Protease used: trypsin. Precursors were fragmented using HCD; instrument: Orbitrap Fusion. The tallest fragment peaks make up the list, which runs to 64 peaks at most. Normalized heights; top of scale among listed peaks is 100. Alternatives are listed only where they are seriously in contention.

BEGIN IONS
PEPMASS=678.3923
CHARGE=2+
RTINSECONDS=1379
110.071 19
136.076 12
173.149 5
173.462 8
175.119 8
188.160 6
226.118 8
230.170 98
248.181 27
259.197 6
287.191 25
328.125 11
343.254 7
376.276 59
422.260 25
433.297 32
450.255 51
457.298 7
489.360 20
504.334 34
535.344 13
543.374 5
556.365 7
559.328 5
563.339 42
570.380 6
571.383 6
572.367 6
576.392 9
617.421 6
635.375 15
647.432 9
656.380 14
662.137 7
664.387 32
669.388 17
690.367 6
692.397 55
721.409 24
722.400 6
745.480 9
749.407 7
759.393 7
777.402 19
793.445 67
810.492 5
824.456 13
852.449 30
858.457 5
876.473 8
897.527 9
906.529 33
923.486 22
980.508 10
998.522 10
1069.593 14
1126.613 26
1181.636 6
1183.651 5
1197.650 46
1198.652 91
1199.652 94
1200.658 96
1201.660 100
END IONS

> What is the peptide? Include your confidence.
{"[TMT6plex]-GYLTGMAGK[TMT6plex]": "99%"}

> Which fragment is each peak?
imm Y 136.076, whole tag 230.170, a1 259.197, b1 287.191, y1 376.276, a2 422.260, y2 433.297, b2 450.255, y3 504.334, a3 535.344, b3 563.339, y4 635.375, b4 664.387, precursor-H2O++ 669.388, y5 692.397, b5 721.409, y6 793.445, a6 824.456, b6 852.449, y7 906.529, b7 923.486, b8 980.508, y8 1069.593

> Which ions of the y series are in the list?
y1, y2, y3, y4, y5, y6, y7 and y8.

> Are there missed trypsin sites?
Missed sites: 0.

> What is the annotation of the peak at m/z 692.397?
At m/z 692.397 the ion is y5, which denotes the last 5 residues (GMAGK), charge 1+.